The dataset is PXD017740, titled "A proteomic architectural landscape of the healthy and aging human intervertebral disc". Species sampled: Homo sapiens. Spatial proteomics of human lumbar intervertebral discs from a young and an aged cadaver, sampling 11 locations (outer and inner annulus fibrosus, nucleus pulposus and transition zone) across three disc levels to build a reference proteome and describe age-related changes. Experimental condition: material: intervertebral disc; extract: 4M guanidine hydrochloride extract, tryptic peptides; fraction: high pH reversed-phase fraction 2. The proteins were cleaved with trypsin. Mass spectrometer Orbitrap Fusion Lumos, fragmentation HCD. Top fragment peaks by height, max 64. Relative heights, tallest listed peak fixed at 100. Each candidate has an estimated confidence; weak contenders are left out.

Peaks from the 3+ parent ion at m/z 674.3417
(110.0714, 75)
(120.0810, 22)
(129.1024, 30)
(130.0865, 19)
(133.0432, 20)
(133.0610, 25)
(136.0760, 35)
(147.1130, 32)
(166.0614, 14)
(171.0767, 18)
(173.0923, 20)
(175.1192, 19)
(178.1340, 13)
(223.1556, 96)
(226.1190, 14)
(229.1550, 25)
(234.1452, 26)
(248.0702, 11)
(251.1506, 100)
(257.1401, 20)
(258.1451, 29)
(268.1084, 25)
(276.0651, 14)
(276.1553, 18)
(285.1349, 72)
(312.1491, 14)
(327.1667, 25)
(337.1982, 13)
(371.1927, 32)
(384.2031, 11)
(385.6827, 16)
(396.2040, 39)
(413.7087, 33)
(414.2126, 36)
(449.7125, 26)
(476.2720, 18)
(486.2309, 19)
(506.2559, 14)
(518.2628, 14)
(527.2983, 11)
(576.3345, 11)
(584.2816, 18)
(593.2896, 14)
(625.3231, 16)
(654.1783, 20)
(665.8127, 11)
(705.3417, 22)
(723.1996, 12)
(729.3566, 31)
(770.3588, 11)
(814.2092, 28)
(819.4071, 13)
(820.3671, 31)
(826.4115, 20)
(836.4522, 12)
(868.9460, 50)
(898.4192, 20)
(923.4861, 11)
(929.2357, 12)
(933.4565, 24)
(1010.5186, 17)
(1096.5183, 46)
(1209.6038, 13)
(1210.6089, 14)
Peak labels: 147.11 y1 +K, 234.15 y2 +S, 576.33 y6, 337.20 y7²⁺ +P, 836.45 y8 +Y, 923.49 y9 +S, 1010.52 y10 +S, 819.41 y15²⁺, 868.95 y16²⁺ +V, 625.32 y17³⁺ +H, 285.13 b2 +FH, 384.20 b3 +V, 770.36 b6 +DRN[Deamidated], 385.68 b6²⁺, 898.42 b7 +Q, 449.71 b7²⁺, 506.26 b8²⁺ +L, 593.29 b10²⁺ +SS, 129.10 y1-H2O, 130.09 y1-NH3, 584.28 b10-H2O²⁺, 665.81 b11-H2O²⁺, 257.14 a2, 327.17 int. PSAA, 486.23 int. VDRN[Deamidated], 110.07 imm. H, 120.08 imm. F, 136.08 imm. Y
Candidate: FHVDRN[Deamidated]QLSSYPSAALSK
Chance of being right: 90%
Modified residues: deamidation on N6
Precursor mass error: +0.9 ppm
Protein: Chondroadherin (CHAD, O15335)
Measured neutral mass: 2020.003 Da
Stretches of unproven order: D4-N6, S13-L16